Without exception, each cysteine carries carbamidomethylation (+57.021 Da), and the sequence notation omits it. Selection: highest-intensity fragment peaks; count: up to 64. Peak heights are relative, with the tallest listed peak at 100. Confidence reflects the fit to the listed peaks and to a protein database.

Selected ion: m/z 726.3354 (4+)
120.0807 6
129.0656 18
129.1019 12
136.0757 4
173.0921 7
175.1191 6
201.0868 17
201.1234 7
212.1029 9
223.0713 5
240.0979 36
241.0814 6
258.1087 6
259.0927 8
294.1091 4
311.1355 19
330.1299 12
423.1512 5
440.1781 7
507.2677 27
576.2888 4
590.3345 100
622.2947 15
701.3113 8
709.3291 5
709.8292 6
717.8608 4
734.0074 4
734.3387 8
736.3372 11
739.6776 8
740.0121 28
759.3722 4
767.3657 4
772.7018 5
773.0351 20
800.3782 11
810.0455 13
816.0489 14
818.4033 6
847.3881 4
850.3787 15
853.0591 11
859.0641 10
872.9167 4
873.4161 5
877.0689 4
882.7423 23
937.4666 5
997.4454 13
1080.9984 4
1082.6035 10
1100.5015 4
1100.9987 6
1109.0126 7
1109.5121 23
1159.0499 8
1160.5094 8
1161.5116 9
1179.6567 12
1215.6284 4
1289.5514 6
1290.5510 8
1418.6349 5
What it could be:
  EQAEEVGGDDKEVVKEYFNNN(deam)GFQR: very high
Modifications: deamidation on N21
Calculated mass: 2901.3053 Da
Taxon: Pisum sativum
Order not fixed by the main ion series: E1-Q2, A3-E5, G7-K11, E12-V14, G22-Q24
Fragment ions:
240.10	b2-H2O
507.27	y4
311.14	b3-H2O
622.29	y5
850.38	y7
997.45	y8
330.13	int. AEE
736.34	y6
1161.51	y9 M+1
1160.51	y9
1290.55	y10 M+1
739.68	y19+++
734.34	b14-H2O++
1109.01	y19++
440.18	b4-H2O
709.83	y11++ M+1
258.11	b2
1289.55	y10
175.12	y1
120.08	imm. F
1101.00	y19-NH3++ M+1
241.08	b2-NH3
873.42	y14++ M+1
709.33	y11++
772.70	y20+++
136.08	imm. Y
872.92	y14++
1100.50	y19-NH3++

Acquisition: Sample species: Lathyrus oleraceus. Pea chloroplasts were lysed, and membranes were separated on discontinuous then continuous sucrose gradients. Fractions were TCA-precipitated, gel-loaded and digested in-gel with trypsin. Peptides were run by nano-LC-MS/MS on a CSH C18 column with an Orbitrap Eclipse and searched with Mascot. The sample: material: chloroplast membrane fraction; extract: sucrose gradient membrane fraction, in-gel tryptic digest. Enzymatic digestion was performed using trypsin. Run on Orbitrap Eclipse.